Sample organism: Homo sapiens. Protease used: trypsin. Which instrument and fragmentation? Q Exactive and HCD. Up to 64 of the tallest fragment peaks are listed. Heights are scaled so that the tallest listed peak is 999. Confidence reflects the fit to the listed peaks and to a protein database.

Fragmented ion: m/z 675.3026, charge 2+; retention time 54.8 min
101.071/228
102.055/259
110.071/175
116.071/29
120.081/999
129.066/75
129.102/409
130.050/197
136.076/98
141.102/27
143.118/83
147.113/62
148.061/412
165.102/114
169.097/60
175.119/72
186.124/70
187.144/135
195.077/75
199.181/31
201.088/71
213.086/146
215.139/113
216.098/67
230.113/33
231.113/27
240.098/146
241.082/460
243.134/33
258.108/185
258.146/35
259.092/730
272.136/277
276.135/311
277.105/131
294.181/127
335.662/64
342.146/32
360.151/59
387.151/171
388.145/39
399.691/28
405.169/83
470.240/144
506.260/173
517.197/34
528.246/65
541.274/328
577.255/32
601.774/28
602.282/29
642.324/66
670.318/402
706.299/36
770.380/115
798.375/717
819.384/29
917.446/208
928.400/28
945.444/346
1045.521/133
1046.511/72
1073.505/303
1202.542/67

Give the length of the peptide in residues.
11 residues.

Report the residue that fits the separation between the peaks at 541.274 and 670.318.
The peaks are 129.044 apart, matching glutamate (E) with residue mass 129.043.

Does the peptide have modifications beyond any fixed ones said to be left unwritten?
No.

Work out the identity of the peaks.
imm. Q at 101.071, imm. E at 102.055, imm. F at 120.081, y1-H2O at 130.050, y1 at 148.061, internal AE at 201.088, internal DP at 213.086, internal EQ-CO at 230.113, internal EQ-H2O at 240.098, internal EQ at 258.108, y2-H2O at 259.092, b2 at 272.136, internal QF at 276.135, y2 at 277.105, b6²⁺ at 335.662, y3-H2O at 387.151, b7²⁺ at 399.691, b4 at 470.240, b9-H2O²⁺ at 528.246, b5 at 541.274, b10²⁺ at 601.774, a6 at 642.324, b6 at 670.318, a7 at 770.380, b7 at 798.375, a8 at 917.446, b8 at 945.444, b9 at 1073.505, b10 at 1202.542

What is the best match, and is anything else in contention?
- RDPTAEQFQEE: confident

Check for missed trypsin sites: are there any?
Cleavage was missed after R1, for a total of 1.